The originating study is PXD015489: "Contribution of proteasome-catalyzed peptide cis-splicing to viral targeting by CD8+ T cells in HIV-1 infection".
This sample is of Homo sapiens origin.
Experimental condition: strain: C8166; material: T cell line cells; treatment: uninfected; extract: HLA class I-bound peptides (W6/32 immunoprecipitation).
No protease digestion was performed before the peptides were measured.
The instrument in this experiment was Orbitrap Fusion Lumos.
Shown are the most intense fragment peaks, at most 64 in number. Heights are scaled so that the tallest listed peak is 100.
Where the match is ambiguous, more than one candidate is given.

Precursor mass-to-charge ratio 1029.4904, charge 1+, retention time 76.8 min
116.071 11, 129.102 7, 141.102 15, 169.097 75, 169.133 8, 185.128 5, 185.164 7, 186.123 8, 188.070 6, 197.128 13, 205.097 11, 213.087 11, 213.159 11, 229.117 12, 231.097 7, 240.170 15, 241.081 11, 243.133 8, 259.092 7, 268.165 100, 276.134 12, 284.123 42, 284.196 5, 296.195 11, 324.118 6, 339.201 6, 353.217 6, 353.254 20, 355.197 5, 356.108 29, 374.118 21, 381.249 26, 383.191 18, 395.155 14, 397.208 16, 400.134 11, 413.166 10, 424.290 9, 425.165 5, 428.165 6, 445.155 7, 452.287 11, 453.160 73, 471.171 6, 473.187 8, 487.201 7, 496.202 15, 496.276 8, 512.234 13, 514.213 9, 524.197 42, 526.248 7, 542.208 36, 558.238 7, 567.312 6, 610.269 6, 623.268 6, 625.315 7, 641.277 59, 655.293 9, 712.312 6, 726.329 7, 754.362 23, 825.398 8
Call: EEDPAVLAW
Assignment confidence: 99%
Other contenders: none found
Modified residues: none | Share of listed intensity explained: 53% | Backbone bonds with an ion: 7 of 8 | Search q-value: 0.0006 | Source protein: Protein angel homolog 1 (ANGEL1, Q9UNK9) | Residues: 175-183 | Taxon: Homo sapiens
Peak identities:
  205.097 y1
  276.134 y2
  259.092 b2
  374.118 b3
  471.171 b4
  542.208 b5
  641.277 b6
  754.362 b7
  825.398 b8
  453.160 b4-H2O
  524.197 b5-H2O
  623.268 b6-H2O
  231.097 a2
  514.213 a5
  268.165 PAV internal
  284.123 DPA internal
  284.196 AVL internal
  381.249 PAVL internal
  383.191 DPAV internal
  413.166 EDPA internal
  452.287 PAVLA internal